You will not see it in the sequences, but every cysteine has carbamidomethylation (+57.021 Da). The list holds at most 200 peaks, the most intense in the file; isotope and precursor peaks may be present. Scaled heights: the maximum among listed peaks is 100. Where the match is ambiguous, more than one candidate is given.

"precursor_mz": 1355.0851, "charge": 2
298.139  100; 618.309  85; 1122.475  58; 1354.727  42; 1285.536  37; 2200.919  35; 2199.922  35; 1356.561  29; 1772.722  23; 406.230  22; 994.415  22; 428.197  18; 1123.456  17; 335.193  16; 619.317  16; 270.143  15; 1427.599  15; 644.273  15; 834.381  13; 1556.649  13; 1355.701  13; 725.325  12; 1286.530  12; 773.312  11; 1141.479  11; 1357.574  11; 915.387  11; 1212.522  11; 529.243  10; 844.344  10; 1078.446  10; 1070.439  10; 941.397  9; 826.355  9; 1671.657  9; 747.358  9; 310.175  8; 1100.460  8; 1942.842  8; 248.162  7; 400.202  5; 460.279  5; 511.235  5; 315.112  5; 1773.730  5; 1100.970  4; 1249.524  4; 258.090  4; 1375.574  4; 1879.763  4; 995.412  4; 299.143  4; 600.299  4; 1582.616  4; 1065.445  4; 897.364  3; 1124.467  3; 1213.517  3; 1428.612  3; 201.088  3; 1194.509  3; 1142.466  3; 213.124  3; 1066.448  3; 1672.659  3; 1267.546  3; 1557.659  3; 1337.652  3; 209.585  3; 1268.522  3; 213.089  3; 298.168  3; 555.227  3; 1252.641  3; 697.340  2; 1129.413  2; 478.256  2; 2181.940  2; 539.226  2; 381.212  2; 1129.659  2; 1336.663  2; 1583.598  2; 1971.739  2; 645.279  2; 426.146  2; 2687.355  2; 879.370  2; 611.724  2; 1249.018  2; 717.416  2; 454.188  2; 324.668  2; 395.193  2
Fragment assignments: 201.088 [internal AE]; 213.124 [b2]; 248.162 [y2]; 258.090 [internal PC]; 298.139 [internal PAE]; 299.143 [internal PAE 13C]; 310.175 [b3]; 315.112 [internal PCG]; 335.193 [y3]; 381.212 [b4]; 395.193 [internal PAEP]; 406.230 [y4]; 428.197 [internal PCGL]; 529.243 [internal PCGLT]; 600.299 [y6-H2O]; 618.309 [y6]; 619.317 [y6 13C]; 644.273 [internal PCGLTD]; 645.279 [internal PCGLTD 13C]; 747.358 [y7]; 834.381 [y8]; 994.415 [y9]; 995.412 [y9 13C]; 1065.445 [y10]; 1066.448 [y10 13C]; 1100.460 [y21++]; 1100.970 [y21++ 13C]; 1122.475 [y11]; 1249.018 [y24++]; 1249.524 [y24++ 13C]; 1267.546 [y12-H2O]; 1268.522 [y12-NH3]; 1285.536 [y12]; 1286.530 [y12 13C]; 1427.599 [y14]; 1428.612 [y14 13C]; 1556.649 [y15]; 1557.659 [y15 13C]; 1671.657 [y16]; 1672.659 [y16 13C]; 1772.722 [y17]; 1773.730 [y17 13C]; 1942.842 [y19]; 2181.940 [y21-H2O]; 2199.922 [y21]; 2200.919 [y21 13C]
Match: (ac)-AVPAEPCGLTDEAAYGACSEPDASTK [very strong]
PTMs: acetylation on the N-terminus
Precursor mass error: -0.9 ppm
Explained intensity: 67%
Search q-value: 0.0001
Taxon: Taeniopygia guttata
Observed mass: 2708.156 Da
Stretches of unproven order: A1-V2, P6-C7, G8-L9, P21-D22, T25-K26

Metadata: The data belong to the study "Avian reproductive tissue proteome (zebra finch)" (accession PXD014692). The sample originates from Taeniopygia guttata. Conditions of this sample: run type: fraction series; extract: RIPA buffer protein extract, SDS-PAGE in-gel tryptic digest. Cleavage enzyme: trypsin. Tandem mass spectra were obtained on Q Exactive by means of HCD fragmentation.